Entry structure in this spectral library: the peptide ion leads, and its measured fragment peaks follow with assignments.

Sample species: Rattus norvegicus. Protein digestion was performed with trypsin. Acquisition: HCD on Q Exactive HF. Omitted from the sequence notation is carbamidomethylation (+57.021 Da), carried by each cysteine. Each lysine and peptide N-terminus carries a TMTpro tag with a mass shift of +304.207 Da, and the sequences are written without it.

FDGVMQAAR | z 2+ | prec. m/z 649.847
	120.081, 10 "Imm-F"
	136.076, 9
	149.074, 4
	155.082, 4
	158.093, 16 "y1-NH3"
	159.092, 3
	175.119, 53 "y1"
	200.103, 3 "internal QA"
	229.129, 6 "y2-NH3"
	230.170, 15
	233.180, 6
	241.107, 4
	246.156, 6 "y2"
	260.106, 15 "internal MQ"
	272.124, 5 "internal DGV"
	300.166, 7 "y3-NH3"
	304.022, 4
	305.214, 18 "cleaved tag"
	317.193, 6 "y3"
	323.225, 6
	331.143, 8 "internal MQA"
	388.288, 5
	390.303, 5
	400.217, 9
	406.262, 3
	418.298, 9
	420.241, 6
	424.288, 5 "a1"
	428.225, 3 "y4-NH3"
	433.273, 11
	442.273, 8
	445.252, 5 "y4"
	451.320, 16
	452.283, 5 "b1"
	531.383, 3
	533.326, 6
	548.373, 3
	557.300, 6
	559.266, 3 "y5-NH3"
	567.310, 10 "b2"
	576.292, 4 "y5"
	580.363, 3
	624.331, 16 "b3"
	646.410, 6
	695.405, 10 "a4"
	715.355, 5 "y7-NH3"
	723.400, 28 "b4"
	732.382, 100 "y7"
	770.390, 6
	830.382, 3 "y8-NH3"
	847.410, 6 "y8"
	854.439, 9 "b5"
	1069.522, 3
	1120.522, 6
	1121.524, 6
	1123.531, 4
	1124.532, 6
	1125.539, 6
	1126.541, 7
	1137.548, 11
	1138.548, 22
	1141.559, 16
	1142.562, 19
	1143.566, 23
Match confidence: secure, 99%

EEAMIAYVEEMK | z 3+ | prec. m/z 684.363
	120.081, 100
	136.076, 86 "Imm-Y"
	145.061, 7
	159.092, 17
	159.113, 6
	170.081, 13
	173.129, 10
	175.119, 30
	181.097, 11
	185.111, 10
	198.076, 32
	199.108, 6
	201.124, 11
	213.087, 6
	229.118, 7
	230.170, 32
	233.092, 7
	233.180, 8
	242.077, 9
	271.176, 6
	288.203, 55
	304.030, 11
	305.214, 31 "cleaved tag"
	323.225, 14
	345.112, 16
	368.229, 34
	388.288, 15
	392.246, 19
	400.154, 8
	410.138, 11
	418.299, 8
	428.149, 22
	451.320, 70 "y1"
	458.225, 8
	459.289, 8
	476.236, 6
	477.336, 7
	505.331, 39
	508.342, 45
	522.357, 9
	548.373, 6
	555.264, 9
	562.353, 8
	578.362, 12
	582.361, 10 "y2"
	590.420, 6
	606.358, 18
	618.415, 64
	634.337, 24 "b3"
	655.410, 41
	663.342, 10
	734.383, 11
	753.425, 10
	753.483, 6
	765.378, 41 "b4"
	781.478, 23
	792.386, 11
	809.394, 22
	850.501, 26
	868.510, 23
	878.461, 12 "b5"
	922.478, 8
	949.499, 14 "b6"
	963.585, 6
Match confidence: secure, 98%